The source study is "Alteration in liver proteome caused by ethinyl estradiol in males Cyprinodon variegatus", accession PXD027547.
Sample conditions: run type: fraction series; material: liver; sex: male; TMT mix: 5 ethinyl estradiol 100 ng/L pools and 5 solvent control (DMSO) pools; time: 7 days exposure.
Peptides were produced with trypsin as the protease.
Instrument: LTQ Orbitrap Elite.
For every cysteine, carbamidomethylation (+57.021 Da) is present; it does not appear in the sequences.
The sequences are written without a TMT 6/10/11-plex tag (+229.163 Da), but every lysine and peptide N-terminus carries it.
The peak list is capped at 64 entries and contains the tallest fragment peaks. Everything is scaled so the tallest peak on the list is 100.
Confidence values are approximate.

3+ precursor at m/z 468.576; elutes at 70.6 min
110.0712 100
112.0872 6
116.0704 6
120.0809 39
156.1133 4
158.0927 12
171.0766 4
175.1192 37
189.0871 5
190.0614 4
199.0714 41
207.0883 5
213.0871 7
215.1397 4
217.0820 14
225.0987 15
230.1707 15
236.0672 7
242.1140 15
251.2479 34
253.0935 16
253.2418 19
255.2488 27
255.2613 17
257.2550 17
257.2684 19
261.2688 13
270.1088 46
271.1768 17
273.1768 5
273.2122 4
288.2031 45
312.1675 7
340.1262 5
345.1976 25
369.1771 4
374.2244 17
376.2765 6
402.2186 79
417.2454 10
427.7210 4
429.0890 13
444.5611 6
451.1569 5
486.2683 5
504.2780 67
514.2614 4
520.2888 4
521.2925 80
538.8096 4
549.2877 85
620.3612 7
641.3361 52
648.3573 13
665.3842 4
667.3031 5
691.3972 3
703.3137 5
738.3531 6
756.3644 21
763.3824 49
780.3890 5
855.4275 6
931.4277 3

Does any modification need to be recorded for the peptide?
No modifications to list.

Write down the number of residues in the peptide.
It contains 10 residues.

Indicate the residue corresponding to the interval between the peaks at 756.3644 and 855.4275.
It works out to 99.0631, which fits valine (V) (residue mass 99.0684).

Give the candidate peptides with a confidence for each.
{"DGFVDHSELR": "99%"}

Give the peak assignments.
[(110.0712, "imm. H"), (112.0872, "imm. R-NH3"), (120.0809, "imm. F"), (158.0927, "y1-NH3+"), (175.1192, "y1+"), (189.0871, "int. SE-CO"), (199.0714, "int. SE-H2O"), (207.0883, "int. HS-H2O"), (217.0820, "int. SE"), (225.0987, "int. HS"), (230.1707, "tag ion"), (253.0935, "int. DH"), (271.1768, "y2-NH3+"), (288.2031, "y2+"), (312.1675, "y5-H2O++"), (340.1262, "int. DHS"), (345.1976, "b1+"), (374.2244, "a2+"), (402.2186, "b2+"), (417.2454, "y3+"), (486.2683, "y4-H2O+"), (504.2780, "y4+"), (521.2925, "a3+"), (549.2877, "b3+"), (620.3612, "a4+"), (641.3361, "y5+"), (648.3573, "b4+"), (738.3531, "y6-H2O+"), (756.3644, "y6+"), (763.3824, "b5+"), (855.4275, "y7+")]

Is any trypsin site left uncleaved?
No missed cleavages.

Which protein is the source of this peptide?
Reticulocalbin 3, EF-hand calcium binding domain (A0A3Q2EG30), residues 109 to 118; it is shared, with other genes numbering 1.

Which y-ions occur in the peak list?
y1, y2, y3, y4, y5, y6 and y7.

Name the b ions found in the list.
b1, b2, b3, b4 and b5.